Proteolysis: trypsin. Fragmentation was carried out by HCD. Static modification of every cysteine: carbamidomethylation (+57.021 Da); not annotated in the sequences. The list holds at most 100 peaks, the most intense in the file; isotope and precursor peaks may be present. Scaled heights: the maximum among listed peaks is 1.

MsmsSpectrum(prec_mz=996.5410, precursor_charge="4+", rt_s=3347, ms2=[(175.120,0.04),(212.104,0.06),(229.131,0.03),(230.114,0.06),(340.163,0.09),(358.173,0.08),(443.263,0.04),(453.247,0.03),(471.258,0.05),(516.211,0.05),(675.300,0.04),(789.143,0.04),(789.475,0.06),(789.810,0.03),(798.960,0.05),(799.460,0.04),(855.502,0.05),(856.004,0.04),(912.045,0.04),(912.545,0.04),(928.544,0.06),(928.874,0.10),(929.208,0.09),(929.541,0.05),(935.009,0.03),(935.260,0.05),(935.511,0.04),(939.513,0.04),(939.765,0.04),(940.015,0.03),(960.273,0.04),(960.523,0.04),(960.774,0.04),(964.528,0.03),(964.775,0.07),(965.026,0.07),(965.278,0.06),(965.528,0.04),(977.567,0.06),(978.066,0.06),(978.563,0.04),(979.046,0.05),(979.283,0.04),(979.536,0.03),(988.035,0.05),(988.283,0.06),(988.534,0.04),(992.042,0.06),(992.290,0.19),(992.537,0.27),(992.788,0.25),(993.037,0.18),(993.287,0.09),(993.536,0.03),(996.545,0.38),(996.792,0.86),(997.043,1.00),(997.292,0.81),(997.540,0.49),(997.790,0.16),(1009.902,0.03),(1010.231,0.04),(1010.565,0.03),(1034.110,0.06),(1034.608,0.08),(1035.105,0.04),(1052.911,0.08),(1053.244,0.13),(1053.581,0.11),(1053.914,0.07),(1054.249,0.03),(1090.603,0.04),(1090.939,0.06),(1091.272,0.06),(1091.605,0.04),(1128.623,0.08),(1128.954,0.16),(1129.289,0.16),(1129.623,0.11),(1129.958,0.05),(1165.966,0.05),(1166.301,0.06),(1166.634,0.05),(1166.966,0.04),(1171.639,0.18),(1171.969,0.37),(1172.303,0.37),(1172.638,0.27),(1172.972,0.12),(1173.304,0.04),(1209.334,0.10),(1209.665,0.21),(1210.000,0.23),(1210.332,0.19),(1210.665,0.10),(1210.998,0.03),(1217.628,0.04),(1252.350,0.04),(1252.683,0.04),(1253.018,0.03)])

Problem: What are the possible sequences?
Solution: AGTQIENIEEDFRDGLKLMLLLEVISGERLAKPER
Probability correct: 99%
Alternatives: none in contention

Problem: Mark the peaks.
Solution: 175.120 y1, 212.104 b3-H2O, 230.114 b3, 340.163 b4-H2O, 358.173 b4, 443.263 a5, 453.247 b5-H2O, 471.258 b5, 789.143 y21^3, 789.475 y21^3 13C, 789.810 y21^3 13C2, 798.960 y14^2, 799.460 y14^2 13C, 855.502 y15^2, 856.004 y15^2 13C, 912.045 y16^2, 912.545 y16^2 13C, 928.544 y24^3, 928.874 y24^3 13C, 929.208 y24^3 13C2, 929.541 y24^3 13C3, 964.528 y33^4, 964.775 y33^4 13C, 965.026 y33^4 13C2, 965.278 y33^4 13C3, 977.567 y17^2, 978.066 y17^2 13C, 978.563 y17^2 13C2, 992.042 parent-H2O^4, 992.290 parent-NH3^4, 992.537 parent-NH3^4 13C, 992.788 parent-NH3^4 13C2, 993.037 parent-NH3^4 13C3, 996.545 parent^4, 996.792 parent^4 13C, 997.043 parent^4 13C2, 997.292 parent^4 13C3, 1009.902 y26^3, 1010.231 y26^3 13C, 1010.565 y26^3 13C2, 1034.110 y18^2, 1034.608 y18^2 13C, 1035.105 y18^2 13C2, 1052.911 y27^3, 1053.244 y27^3 13C, 1053.581 y27^3 13C2, 1053.914 y27^3 13C3, 1090.603 y28^3, 1090.939 y28^3 13C, 1091.272 y28^3 13C2, 1091.605 y28^3 13C3, 1171.639 y30^3, 1171.969 y30^3 13C, 1172.303 y30^3 13C2, 1172.638 y30^3 13C3, 1209.334 y31^3, 1209.665 y31^3 13C, 1210.000 y31^3 13C2, 1210.332 y31^3 13C3